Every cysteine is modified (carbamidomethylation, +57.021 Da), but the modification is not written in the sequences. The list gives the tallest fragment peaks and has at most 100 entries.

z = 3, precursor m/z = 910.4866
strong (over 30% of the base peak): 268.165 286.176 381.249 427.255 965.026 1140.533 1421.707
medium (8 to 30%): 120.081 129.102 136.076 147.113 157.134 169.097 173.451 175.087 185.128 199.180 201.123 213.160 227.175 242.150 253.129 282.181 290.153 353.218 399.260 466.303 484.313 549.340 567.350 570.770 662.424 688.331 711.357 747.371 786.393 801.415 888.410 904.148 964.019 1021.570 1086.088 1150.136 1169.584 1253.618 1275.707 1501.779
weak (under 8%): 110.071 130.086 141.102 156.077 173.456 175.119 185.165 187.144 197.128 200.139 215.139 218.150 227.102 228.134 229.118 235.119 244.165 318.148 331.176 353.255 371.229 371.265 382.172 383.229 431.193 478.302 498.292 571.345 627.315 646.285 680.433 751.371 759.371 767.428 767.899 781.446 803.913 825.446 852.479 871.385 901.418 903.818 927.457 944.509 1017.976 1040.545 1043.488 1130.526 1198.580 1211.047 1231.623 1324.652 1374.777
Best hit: DIW[Oxidation]KELPEGASLVGSEFIRPSALAK (possible)
Neutral mass: 2728.438 Da
Ion assignments: 120.081 [immonium F]; 129.102 [y1-H2O]; 130.086 [y1-NH3]; 147.113 [y1]; 200.139 [y2-H2O]; 201.123 [a2]; 218.150 [y2]; 229.118 [b2]; 431.193 [b3]; 688.331 [b5]; 801.415 [b6]; 965.026 [y19^2]; 1021.570 [y20^2]; 1086.088 [y21^2]; 1150.136 [y22^2]; 1275.707 [y12]; 1374.777 [y13]

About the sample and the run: Organisms in this study: Sulfurospirillum multivorans and Sulfurospirillum cavolei NBRC 109482. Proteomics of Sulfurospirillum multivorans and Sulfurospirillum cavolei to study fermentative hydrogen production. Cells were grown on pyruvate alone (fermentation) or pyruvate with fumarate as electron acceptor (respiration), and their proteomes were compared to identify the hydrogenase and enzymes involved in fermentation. Recorded for this sample: material: cells; extract: crude extract, short SDS gel cleanup. Proteolysis was carried out with trypsin. Spectra were acquired by HCD fragmentation; the instrument was Orbitrap Fusion.